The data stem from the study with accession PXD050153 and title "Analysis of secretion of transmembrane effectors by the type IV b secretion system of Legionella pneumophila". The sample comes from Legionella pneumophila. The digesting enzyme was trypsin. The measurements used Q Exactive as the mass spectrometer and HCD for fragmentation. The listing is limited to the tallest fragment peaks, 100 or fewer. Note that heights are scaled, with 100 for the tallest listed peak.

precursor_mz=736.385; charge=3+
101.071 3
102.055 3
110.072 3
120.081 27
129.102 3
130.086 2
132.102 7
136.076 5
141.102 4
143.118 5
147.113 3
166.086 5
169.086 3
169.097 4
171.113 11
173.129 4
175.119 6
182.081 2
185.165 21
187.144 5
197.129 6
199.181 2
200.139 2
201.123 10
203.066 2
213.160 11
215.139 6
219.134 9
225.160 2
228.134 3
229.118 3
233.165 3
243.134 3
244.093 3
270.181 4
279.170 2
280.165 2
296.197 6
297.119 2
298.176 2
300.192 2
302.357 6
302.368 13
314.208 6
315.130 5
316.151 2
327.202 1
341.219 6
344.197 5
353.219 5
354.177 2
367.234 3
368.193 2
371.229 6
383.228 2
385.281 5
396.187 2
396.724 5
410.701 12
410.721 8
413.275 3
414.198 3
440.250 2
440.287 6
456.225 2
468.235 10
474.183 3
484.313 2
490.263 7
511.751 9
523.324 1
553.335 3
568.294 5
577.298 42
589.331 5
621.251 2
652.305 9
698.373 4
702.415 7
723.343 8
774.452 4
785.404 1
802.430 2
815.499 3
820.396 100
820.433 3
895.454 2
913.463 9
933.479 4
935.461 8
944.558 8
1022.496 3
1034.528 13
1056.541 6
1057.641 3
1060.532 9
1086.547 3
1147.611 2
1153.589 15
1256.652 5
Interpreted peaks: Q immonium at 101.071; E immonium at 102.055; F immonium at 120.081; Y immonium at 136.076; a2 at 143.118; b2 at 171.113; y1 at 175.119; internal AVG at 228.134; b3 at 270.181; b4 at 327.202; internal AVGL at 341.219; internal PAGQ at 354.177; internal VGLT at 371.229; internal TIPA at 383.228; y7++ at 410.701; b5 at 440.287; internal TEDQ at 474.183; internal QFIT at 490.263; b6-H2O at 523.324; y5 at 652.305; y6 at 723.343; b8 at 785.404; y7 at 820.396; b9-H2O at 895.454; b9 at 913.463; y8 at 933.479; y9 at 1034.528; b10 at 1060.532; y10 at 1147.611; b12-H2O at 1256.652
Candidates, best first:
#1 VAVGLTEDQFITIPAGQYER, firm, 99%
Modifications: none; Formula: C99H155N25O32; Monoisotopic mass: 2206.1270 Da